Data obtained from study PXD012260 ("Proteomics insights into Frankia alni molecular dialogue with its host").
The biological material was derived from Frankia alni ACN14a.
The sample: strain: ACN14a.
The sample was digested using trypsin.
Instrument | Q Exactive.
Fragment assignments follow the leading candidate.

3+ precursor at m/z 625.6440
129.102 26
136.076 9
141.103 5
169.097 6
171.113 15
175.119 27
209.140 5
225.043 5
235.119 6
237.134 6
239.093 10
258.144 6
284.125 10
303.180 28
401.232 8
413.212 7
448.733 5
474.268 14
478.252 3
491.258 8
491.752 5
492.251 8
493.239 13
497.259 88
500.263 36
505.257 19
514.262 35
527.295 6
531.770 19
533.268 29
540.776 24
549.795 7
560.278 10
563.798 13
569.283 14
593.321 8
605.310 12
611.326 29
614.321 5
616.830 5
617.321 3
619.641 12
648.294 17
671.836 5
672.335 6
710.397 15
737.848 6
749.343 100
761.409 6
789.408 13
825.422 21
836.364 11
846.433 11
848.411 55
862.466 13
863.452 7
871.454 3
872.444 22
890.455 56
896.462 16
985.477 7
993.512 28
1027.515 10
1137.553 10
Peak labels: 749.343: y6, 890.455: b8, 848.411: y7, 514.262: b9^2+, 533.268: y4, 303.180: y2, 175.119: y1, 872.444: b8-H2O, 505.257: b9-H2O^2+, 648.294: y5, 493.239: y8^2+, 789.408: b7, 862.466: a8, 563.798: b10^2+, 619.641: precursor-H2O^3+, 605.310: b11-H2O^2+, 1027.515: b9, 136.076: Imm-Y, 401.232: b3, 985.477: y8, 761.409: a7, 737.848: y13^2+, 237.134: HV internal, 672.335: b12^2+ 13C, 209.140: HV-CO internal, 614.321: b11^2+, 671.836: b12^2+
Possible peptides:
1) LMRPGAYTHVTDTEQR	very strong
Calculated mass: 1873.9105 Da | Precursor mass error: -0.2 ppm | Explained intensity: 51% | Bonds covered: 9 of 15 | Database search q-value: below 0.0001 | From protein: Uncharacterized protein (FRAAL4957, Q0RFZ1) | Residues: 468-483 | Protein's organism: Frankia alni | Neutral mass: 1873.910 Da | Residues whose order the peaks leave open: L1-R3, P4-Y7, T13-E14
Likely interfering peptide: IGSPADVHAVER [z=2] - 171.113: b2, 258.144: b3, 474.268: y4, 611.326: y5, 710.397: y6, 825.422: y7, 896.462: y8, 993.512: y9